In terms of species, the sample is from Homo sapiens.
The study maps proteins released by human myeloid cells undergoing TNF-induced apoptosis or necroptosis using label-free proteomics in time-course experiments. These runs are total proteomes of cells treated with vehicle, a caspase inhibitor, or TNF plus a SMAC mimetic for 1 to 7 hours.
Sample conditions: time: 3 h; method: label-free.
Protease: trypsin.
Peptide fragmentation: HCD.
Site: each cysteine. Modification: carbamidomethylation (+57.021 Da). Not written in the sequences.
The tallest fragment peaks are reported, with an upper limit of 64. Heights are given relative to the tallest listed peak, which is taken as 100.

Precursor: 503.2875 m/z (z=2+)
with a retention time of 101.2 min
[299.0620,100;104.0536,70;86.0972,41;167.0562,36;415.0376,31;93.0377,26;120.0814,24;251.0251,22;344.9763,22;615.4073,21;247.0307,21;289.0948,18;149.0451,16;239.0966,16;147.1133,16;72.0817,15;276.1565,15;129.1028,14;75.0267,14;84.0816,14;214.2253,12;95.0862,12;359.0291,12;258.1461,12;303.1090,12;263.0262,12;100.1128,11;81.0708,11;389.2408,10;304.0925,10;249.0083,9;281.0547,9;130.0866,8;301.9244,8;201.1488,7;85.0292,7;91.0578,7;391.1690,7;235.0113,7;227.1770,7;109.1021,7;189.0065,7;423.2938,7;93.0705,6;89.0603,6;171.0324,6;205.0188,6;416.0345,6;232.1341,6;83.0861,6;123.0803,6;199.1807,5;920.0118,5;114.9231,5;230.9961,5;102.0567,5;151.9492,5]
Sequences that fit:
1. IM(ox)KDILEK [doubtful]
2. KDM(ox)IILEK [doubtful]
Another sequence also explains some of the peaks.
Fragment matches for the leading candidate: imm(K-NH3) 84.08, imm(L/I) 86.10, imm(M) 104.05, y1-H2O 129.10, y1-NH3 130.09, y1 147.11, y2-H2O 258.15, y2 276.16, y3 389.24